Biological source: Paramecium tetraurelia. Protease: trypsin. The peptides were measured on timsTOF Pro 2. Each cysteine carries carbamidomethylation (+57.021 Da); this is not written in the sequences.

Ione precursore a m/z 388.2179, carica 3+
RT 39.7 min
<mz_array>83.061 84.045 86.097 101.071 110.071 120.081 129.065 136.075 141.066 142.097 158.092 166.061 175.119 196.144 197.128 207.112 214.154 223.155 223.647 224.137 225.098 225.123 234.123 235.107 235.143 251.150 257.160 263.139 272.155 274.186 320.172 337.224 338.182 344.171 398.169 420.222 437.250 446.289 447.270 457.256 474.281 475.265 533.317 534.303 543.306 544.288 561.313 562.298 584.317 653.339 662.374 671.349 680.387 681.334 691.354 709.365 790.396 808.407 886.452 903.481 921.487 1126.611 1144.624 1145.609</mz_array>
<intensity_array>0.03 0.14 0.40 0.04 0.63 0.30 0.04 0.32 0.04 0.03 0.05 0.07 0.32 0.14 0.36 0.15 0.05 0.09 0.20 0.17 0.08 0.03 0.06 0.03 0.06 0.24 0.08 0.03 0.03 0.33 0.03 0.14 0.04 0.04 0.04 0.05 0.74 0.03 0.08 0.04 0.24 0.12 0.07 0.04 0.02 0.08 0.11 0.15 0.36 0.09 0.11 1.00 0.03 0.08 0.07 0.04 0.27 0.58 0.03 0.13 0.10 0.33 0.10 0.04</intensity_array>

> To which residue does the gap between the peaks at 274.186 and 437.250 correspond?
The distance between the peaks is 163.064, which fits the residue mass of tyrosine (Y), 163.063.

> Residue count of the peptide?
Length: 9 residues.

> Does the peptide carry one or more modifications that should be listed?
Negative.

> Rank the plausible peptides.
- QLLHSFYVR | almost certain

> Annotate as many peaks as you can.
mz,ion
84.05,imm Q-NH3
86.10,imm L/I
101.07,a(1)+
110.07,imm H
120.08,imm F
136.08,imm Y
158.09,y(1)-NH3+
175.12,y(1)+
207.11,internal-SF-CO
214.15,a(2)+
223.16,internal-LH-CO
224.14,b(2)-H2O+
225.10,internal-HS
225.12,b(2)-NH3+
235.11,internal-SF
235.14,internal-YV-CO
251.15,internal-LH
257.16,y(2)-NH3+
263.14,internal-YV
274.19,y(2)+
320.17,internal-LHS-H2O
337.22,b(3)-H2O+
338.18,internal-LHS
398.17,internal-SFY
420.22,y(3)-NH3+
437.25,y(3)+
474.28,b(4)-H2O+
475.27,b(4)-NH3+
561.31,b(5)-H2O+
562.30,b(5)-NH3+
584.32,y(4)+
653.34,y(5)-H2O+
671.35,y(5)+
709.37,b(6)-NH3+
790.40,y(6)-H2O+
808.41,y(6)+
903.48,y(7)-H2O+
921.49,y(7)+

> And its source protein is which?
PiggyBac transposable element-derived protein domain-containing protein (GSPATT00012475001, A0D1N4), residues 847 to 855.